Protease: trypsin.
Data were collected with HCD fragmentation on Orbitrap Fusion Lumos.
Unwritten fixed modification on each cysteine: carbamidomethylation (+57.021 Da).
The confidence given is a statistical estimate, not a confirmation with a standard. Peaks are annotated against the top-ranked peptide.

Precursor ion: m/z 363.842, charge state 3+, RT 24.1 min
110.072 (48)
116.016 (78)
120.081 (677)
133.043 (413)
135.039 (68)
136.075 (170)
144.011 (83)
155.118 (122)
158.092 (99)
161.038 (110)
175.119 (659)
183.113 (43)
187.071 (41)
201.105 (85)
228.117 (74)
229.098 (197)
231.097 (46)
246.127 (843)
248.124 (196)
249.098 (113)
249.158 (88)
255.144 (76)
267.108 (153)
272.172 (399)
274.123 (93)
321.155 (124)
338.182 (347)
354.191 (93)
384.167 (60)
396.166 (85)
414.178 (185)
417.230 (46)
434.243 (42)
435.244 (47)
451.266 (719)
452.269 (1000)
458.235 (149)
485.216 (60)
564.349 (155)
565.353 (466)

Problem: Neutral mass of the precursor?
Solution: The neutral mass is 1088.504 Da, from (m/z − 1.00728) × 3.

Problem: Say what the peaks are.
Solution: 110.072 (imm. H), 120.081 (imm. F), 158.092 (y1-NH3), 175.119 (y1), 249.098 (b2-H2O), 255.144 (y2-NH3), 267.108 (b2), 272.172 (y2), 396.166 (b3-H2O), 414.178 (b3), 458.235 (y4), 485.216 (b4)

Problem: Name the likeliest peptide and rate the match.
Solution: EHFAFGEPR
Confidence: 0.99
Other candidates: none found

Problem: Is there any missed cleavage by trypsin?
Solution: Missed cleavages: none.

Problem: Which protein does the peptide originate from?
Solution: Melanoma-associated antigen C1 (MAGEC1, O60732), residues 1033 to 1041.